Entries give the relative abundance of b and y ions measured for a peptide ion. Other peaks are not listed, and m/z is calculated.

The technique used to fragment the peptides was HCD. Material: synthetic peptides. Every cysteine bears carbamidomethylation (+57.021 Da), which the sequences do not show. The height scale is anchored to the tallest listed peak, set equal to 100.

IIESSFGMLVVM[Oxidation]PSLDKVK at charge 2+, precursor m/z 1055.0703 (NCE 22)
147.113 = 10 [y_1+]
246.181 = 13 [y_2+]
374.276 = 13 [y_3+]
443.250 = 13 [b_4+]
734.372 = 25 [b_7+]
786.472 = 100 [y_7+]
790.433 = 11 [y_14++]
865.412 = 28 [b_8+]
877.465 = 33 [y_16++]
933.507 = 67 [y_8+]
941.986 = 41 [y_17++]
978.496 = 23 [b_9+]
982.018 = 20 [b_18++]
1032.576 = 74 [y_9+]
1077.565 = 38 [b_10+]
1131.644 = 61 [y_10+]
1176.633 = 21 [b_11+]
1244.728 = 52 [y_11+]
1323.669 = 34 [b_12+]
1375.769 = 16 [y_12+]
1432.790 = 48 [y_13+]
1579.859 = 21 [y_14+]

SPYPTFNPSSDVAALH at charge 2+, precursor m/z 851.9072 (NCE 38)
156.077 = 100 [y_1+]
185.092 = 43 [b_2+]
269.161 = 22 [y_2+]
340.198 = 13 [y_3+]
348.155 = 14 [b_3+]
411.235 = 14 [y_4+]
445.208 = 3 [b_4+]
448.727 = 3 [y_9++]
510.303 = 6 [y_5+]
546.256 = 2 [b_5+]
625.330 = 3 [y_6+]
693.324 = 2 [b_6+]
712.362 = 3 [y_7+]
799.394 = 3 [y_8+]
807.367 = 3 [b_7+]
896.447 = 15 [y_9+]
1010.490 = 3 [y_10+]
1157.559 = 2 [y_11+]
1193.511 = 3 [b_11+]
1258.606 = 1 [y_12+]
1355.659 = 3 [y_13+]

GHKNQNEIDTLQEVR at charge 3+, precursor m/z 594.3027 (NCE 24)
195.088 = 15 [b_2+]
274.187 = 15 [y_2+]
403.230 = 15 [y_3+]
404.688 = 38 [b_7++]
461.230 = 62 [b_8++]
518.744 = 38 [b_9++]
531.289 = 54 [y_4+]
569.268 = 23 [b_10++]
625.810 = 15 [b_11++]
644.373 = 31 [y_5+]
745.420 = 38 [y_6+]
754.360 = 15 [b_13++]
793.910 = 31 [y_13++]
808.370 = 15 [b_7+]
860.447 = 100 [y_7+]
973.531 = 23 [y_8+]

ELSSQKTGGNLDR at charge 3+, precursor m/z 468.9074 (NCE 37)
175.119 = 44 [y_1+]
243.134 = 4 [b_2+]
290.146 = 14 [y_2+]
403.230 = 14 [y_3+]
430.733 = 12 [y_8++]
517.273 = 9 [y_4+]
538.278 = 4 [y_10++]
574.294 = 16 [y_5+]
581.794 = 12 [y_11++]
631.316 = 69 [y_6+]
732.363 = 100 [y_7+]
860.458 = 27 [y_8+]
988.517 = 3 [y_9+]

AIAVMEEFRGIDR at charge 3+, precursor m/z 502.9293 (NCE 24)
175.119 = 2 [y_1+]
185.128 = 12 [b_2+]
256.166 = 5 [b_3+]
446.735 = 1 [y_7++]
511.257 = 3 [y_8++]
576.777 = 18 [y_9++]
626.311 = 18 [y_10++]
661.830 = 100 [y_11++]